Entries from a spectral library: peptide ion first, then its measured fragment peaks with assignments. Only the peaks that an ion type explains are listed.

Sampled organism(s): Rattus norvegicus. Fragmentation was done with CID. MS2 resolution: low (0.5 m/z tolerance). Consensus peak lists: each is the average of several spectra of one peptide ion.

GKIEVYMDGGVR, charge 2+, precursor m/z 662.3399
#1 281.2 118 (b3-H2O+)
#2 299.3 90 (b3+)
#3 388.3 448 (y4+)
#4 389.3 70 (y4+ 13C)
#5 410.3 85 (b4-H2O+)
#6 428.3 68 (b4+)
#7 503.3 198 (y5+)
#8 509.3 160 (b5-H2O+)
#9 527.3 237 (b5+)
#10 528.4 56 (b5+ 13C)
#11 634.3 369 (y6+)
#12 635.3 145 (y6+ 13C)
#13 653.5 188 (precursor-H2O++)
#14 690.4 116 (b6+)
#15 797.4 999 (y7+)
#16 798.4 367 (y7+ 13C)
#17 821.4 101 (b7+)
#18 896.4 499 (y8+)
#19 897.4 208 (y8+ 13C)
#20 936.4 303 (b8+)
#21 937.4 125 (b8+ 13C)
#22 1025.4 572 (y9+)
#23 1026.4 277 (y9+ 13C)
#24 1138.5 489 (y10+)
#25 1139.5 260 (y10+ 13C)
#26 1149.5 53 (b11+)
ID confidence: 99%

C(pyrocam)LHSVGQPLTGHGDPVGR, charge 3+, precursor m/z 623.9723
#1 369.4 87 (y7++ or y11+++)
#2 394.1 198 (b3+)
#3 428.3 999 (y4+)
#4 429.4 202 (y4+ 13C)
#5 463.2 94 (b4-H2O+)
#6 481.2 174 (b4+)
#7 538.9 314 (b10++ or y16+++)
#8 553.5 530 (y11++)
#9 580.2 139 (b5+)
#10 600.3 174 (y6+)
#11 646.0 516 (y13++)
#12 695.6 322 (y14++)
#13 713.0 410 (b14-H2O++)
#14 722.0 741 (b14++)
#15 737.3 80 (y7+)
#16 739.0 623 (y15++)
#17 765.3 216 (b7+)
#18 766.4 87 (b7+ 13C)
#19 794.4 129 (y8+)
#20 895.4 129 (y9+)
ID confidence: 99%

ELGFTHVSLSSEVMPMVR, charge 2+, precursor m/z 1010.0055
#1 502.3 632 (y4+)
#2 503.4 113 (y4+ 13C)
#3 633.4 362 (y5+)
#4 667.3 159 (b6-H2O+)
#5 732.4 536 (y6+)
#6 733.5 300 (y6+ 13C)
#7 736.6 100 (y13++)
#8 766.4 308 (b7-H2O+)
#9 784.4 273 (b7+)
#10 785.5 111 (b7+ 13C)
#11 861.3 135 (y7+)
#12 948.4 299 (y8+)
#13 949.4 132 (y8+ 13C)
#14 966.4 154 (b9-H2O+)
#15 984.3 158 (b9+)
#16 1035.5 430 (y9+)
#17 1036.5 164 (y9+ 13C)
#18 1148.5 151 (y10+)
#19 1235.5 999 (y11+)
#20 1236.5 487 (y11+ 13C)
#21 1269.6 107 (b12-H2O+)
#22 1334.6 264 (y12+)
#23 1335.6 162 (y12+ 13C)
#24 1368.6 163 (b13-H2O+)
#25 1369.6 107 (b13-H2O+ 13C)
#26 1386.6 166 (b13+)
#27 1387.6 105 (b13+ 13C)
#28 1471.6 135 (y13+)
#29 1499.6 381 (b14-H2O+)
#30 1500.6 204 (b14-H2O+ 13C)
#31 1517.6 238 (b14+)
#32 1518.7 166 (b14+ 13C)
ID confidence: 99%

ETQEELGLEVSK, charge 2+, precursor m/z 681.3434
#1 333.4 203 (y3+)
#2 462.3 606 (y4+)
#3 470.2 189 (b4-H2O+)
#4 566.5 158 (y10++)
#5 575.3 200 (y5+)
#6 599.1 381 (b5-H2O+)
#7 617.3 210 (b5+)
#8 632.3 999 (y6+)
#9 633.4 229 (y6+ 13C)
#10 672.1 882 (precursor-H2O++)
#11 712.2 338 (b6-H2O+)
#12 730.3 159 (b6+)
#13 745.5 397 (y7+)
#14 787.2 143 (b7+)
#15 874.4 235 (y8+)
#16 900.4 211 (b8+)
#17 1003.5 212 (y9+)
ID confidence: 99%